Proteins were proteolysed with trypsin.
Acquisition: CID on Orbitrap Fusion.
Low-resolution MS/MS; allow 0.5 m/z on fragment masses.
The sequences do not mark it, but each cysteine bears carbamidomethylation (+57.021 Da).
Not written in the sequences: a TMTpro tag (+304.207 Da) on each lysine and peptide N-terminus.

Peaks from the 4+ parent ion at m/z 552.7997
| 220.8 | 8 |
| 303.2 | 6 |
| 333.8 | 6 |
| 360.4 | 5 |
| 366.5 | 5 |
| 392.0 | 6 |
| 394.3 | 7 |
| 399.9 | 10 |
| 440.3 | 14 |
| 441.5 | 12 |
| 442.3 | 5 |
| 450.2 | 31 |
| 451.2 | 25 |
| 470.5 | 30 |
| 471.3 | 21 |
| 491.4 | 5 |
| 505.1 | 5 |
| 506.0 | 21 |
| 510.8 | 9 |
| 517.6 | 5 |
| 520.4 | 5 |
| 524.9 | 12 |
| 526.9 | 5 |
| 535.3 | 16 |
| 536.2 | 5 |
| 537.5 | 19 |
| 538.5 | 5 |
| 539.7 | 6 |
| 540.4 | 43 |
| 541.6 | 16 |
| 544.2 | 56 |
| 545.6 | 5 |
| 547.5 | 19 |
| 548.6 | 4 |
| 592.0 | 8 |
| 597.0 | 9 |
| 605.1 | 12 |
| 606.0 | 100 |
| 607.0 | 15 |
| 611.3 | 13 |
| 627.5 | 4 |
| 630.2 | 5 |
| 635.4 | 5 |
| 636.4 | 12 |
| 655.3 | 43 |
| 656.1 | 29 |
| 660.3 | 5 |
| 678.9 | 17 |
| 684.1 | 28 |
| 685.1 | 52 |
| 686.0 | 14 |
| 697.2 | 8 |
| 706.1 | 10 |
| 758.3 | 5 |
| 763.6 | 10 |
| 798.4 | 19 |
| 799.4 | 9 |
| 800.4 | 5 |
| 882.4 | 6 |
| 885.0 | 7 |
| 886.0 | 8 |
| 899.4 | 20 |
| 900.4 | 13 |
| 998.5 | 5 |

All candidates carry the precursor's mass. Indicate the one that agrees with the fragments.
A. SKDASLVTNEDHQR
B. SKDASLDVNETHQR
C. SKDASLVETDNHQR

Option A, SKDASLVTNEDHQR.

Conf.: 0.99
Peaks accounted for:
b(6)²⁺: 606.0
b(7)²⁺: 655.3
y(7)²⁺: 450.2
b(3)²⁺: 470.5
y(5) or y(12)-H2O²⁺: 684.1
b(4)²⁺: 506.0
y(7): 899.4
y(9)-H2O²⁺: 547.5
y(6): 798.4
b(13)³⁺: 678.9
y(3): 440.3
y(7) M+1: 900.4
b(12)³⁺: 636.4
b(8)²⁺: 706.1
y(6)²⁺: 399.9
y(6) M+1: 799.4
y(3)²⁺: 220.8
b(11)²⁺: 885.0
y(7)-NH3: 882.4
y(2): 303.2
y(8): 998.5
y(11)²⁺: 635.4